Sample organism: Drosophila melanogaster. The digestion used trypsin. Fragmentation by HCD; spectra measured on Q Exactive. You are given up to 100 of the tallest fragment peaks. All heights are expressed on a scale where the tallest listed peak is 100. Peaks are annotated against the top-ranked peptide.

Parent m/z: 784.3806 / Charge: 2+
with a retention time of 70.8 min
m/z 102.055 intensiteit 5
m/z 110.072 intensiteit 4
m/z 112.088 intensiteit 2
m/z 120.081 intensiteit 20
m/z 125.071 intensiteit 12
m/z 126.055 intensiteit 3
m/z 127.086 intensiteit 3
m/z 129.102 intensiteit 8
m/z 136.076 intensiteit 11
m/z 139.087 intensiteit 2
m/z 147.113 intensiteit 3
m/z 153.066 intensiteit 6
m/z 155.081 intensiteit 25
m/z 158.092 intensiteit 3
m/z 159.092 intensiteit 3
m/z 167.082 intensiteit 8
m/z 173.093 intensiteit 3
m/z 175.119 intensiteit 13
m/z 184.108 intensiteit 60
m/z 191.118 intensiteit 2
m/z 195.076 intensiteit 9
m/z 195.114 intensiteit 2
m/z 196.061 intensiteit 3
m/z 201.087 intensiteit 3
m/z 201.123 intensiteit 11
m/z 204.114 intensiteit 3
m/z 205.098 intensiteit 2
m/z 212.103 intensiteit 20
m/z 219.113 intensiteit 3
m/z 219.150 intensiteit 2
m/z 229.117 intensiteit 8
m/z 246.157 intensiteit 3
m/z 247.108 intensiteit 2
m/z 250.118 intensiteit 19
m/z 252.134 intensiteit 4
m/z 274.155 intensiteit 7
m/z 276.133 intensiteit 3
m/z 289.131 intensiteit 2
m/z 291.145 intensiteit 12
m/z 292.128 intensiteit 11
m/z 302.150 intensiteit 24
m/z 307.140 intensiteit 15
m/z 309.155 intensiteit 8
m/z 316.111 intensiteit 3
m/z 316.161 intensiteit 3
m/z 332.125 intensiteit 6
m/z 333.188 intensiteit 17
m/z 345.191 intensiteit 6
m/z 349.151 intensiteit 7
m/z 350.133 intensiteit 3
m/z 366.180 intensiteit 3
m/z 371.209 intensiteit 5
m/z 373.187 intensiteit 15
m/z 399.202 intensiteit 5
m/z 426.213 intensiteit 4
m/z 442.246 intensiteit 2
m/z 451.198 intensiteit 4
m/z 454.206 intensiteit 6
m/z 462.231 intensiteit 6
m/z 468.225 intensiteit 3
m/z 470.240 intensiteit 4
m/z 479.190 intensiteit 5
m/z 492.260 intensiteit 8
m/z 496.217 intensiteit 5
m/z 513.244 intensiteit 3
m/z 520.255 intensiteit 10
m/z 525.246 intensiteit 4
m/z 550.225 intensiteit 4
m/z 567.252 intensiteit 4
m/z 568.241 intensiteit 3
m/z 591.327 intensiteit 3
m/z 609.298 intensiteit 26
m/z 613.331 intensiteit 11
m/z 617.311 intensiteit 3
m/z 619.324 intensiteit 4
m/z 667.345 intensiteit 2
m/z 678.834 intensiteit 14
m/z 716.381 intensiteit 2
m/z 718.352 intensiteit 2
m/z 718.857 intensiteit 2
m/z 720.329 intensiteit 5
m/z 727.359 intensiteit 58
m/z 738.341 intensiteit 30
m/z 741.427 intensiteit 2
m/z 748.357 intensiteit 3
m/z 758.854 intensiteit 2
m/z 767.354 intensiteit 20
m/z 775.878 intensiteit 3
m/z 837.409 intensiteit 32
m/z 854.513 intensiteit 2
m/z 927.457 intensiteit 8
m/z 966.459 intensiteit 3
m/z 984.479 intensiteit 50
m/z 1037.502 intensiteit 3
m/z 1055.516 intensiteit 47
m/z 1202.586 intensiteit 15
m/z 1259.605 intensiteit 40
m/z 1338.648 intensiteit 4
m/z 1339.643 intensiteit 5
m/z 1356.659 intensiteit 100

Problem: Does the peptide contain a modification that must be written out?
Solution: Modifications to report: none.

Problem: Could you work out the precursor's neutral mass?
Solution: The value is 1566.747 Da, the product of (m/z − 1.00728) and 2.

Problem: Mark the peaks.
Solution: y1 at 175.12, y2 at 246.16, y3 at 333.19, y4 at 462.23, y5 at 609.30, y6 at 738.34, y7 at 837.41, y8 at 984.48, y9 at 1055.52, y10 at 1202.59, y11 at 1259.61, y12 at 1356.66, y12²⁺ at 678.83, y13²⁺ at 727.36, b2 at 212.10, b3 at 309.16, b4 at 366.18, b5 at 513.24, y1-NH3 at 158.09, y3-NH3 at 316.16, y6-H2O at 720.33, y8-H2O at 966.46, y9-H2O at 1037.50, y12-H2O at 1338.65, y12-NH3 at 1339.64, y13-H2O²⁺ at 718.35, b2-NH3 at 195.08, b3-H2O at 291.15, b3-NH3 at 292.13, b4-NH3 at 349.15, b5-NH3 at 496.22, b6-NH3 at 567.25, a2 at 184.11, PG-CO internal at 127.09, PG internal at 155.08, FA-CO internal at 191.12, PP internal at 195.11, VE-CO internal at 201.12, GF internal at 205.10, FA internal at 219.11, VE internal at 229.12, PPG internal at 252.13, GFA internal at 276.13, PGF internal at 302.15, PGFA internal at 373.19, PPGF internal at 399.20, PPGFA internal at 470.24, PGFAF internal at 520.26, PPGFAF internal at 617.31, PGFAFV internal at 619.32, E immonium at 102.06, R-NH3 immonium at 112.09, F immonium at 120.08, y13-H2O²⁺+i at 718.86

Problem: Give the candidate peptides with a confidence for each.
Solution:
  NPPGFAFVEFESAR | 0.99

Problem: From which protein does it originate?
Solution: Serine/arginine-rich splicing factor x16 (x16, Q9V3V0), residues 42 to 55.

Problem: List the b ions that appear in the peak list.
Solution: b2, b3, b4 and b5.